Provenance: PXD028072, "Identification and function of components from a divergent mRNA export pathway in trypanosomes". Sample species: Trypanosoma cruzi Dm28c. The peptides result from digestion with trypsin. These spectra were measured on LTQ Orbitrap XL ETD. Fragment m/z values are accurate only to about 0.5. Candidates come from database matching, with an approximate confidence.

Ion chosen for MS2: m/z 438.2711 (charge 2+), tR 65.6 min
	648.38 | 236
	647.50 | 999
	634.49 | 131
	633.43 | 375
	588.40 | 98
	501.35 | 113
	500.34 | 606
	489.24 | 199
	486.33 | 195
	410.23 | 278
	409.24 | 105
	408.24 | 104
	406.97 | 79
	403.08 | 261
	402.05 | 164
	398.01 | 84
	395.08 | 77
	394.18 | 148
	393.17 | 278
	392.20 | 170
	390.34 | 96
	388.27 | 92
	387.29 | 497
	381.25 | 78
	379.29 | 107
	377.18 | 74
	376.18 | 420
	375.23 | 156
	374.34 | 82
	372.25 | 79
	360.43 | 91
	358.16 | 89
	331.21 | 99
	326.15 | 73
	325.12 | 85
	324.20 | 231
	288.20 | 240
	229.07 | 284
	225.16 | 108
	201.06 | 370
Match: DLFLVLR [98%]
Formula: C42H70N10O10
Mass error: +0.0 ppm
Explained intensity: 57%
Source protein: RNA-editing substrate-binding complex 6 protein domain-containing protein (TCDM_01202, V5BQI6)
Location: 204-210
Precursor neutral mass: 874.528 Da
Stretches of unproven order: L6-R7
Assignments: y2 288.20, y3 387.29, y4 500.34, y5 647.50, y5 2+ 324.20, y6 2+ 381.25, b2 229.07, b3 376.18, b4 489.24, b5 588.40, b3-H2O 358.16, a2 201.06, b3 isotope 377.18, y3 isotope 388.27, y4 isotope 501.35, y5 isotope 648.38